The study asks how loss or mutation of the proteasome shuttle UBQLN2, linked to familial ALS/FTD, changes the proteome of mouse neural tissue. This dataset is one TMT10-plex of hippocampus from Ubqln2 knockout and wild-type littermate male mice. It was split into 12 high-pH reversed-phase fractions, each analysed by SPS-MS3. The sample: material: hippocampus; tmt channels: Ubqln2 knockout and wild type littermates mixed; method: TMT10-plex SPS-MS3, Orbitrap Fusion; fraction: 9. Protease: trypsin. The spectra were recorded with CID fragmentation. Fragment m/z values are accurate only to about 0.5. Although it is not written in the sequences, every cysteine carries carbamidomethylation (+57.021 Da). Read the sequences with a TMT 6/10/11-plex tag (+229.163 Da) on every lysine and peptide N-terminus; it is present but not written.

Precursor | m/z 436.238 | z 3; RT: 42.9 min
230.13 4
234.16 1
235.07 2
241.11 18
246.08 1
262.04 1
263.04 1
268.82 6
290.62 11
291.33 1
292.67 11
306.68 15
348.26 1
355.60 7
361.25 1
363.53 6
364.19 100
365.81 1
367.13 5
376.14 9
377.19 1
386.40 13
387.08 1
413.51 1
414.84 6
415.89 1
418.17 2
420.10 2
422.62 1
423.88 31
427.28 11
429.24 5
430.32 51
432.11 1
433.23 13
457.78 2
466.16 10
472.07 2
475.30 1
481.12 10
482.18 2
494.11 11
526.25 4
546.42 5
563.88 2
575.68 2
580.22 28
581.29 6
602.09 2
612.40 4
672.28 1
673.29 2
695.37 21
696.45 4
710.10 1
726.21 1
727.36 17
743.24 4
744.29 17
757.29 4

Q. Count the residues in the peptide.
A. It contains 7 residues.

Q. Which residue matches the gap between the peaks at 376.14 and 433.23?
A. The two peaks differ by 57.09; this matches glycine (G), residue mass 57.02.

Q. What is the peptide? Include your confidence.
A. HNMDFGK (0.99)

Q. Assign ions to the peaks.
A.
241.11,b2++
290.62,y3++
306.68,b3++
364.19,b4++
367.13,b1+
376.14,y1+
377.19,y1+ M+1
430.32,parent-H2O+++
433.23,y2+
466.16,b6++
481.12,b2+
482.18,b2+ M+1
580.22,y3+
581.29,y3+ M+1
612.40,b3+
695.37,y4+
696.45,y4+ M+1
727.36,b4+

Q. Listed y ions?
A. y1, y2, y3 and y4.

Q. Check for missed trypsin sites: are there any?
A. No, none.

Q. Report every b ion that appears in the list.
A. b1, b2, b3, b4 and b6.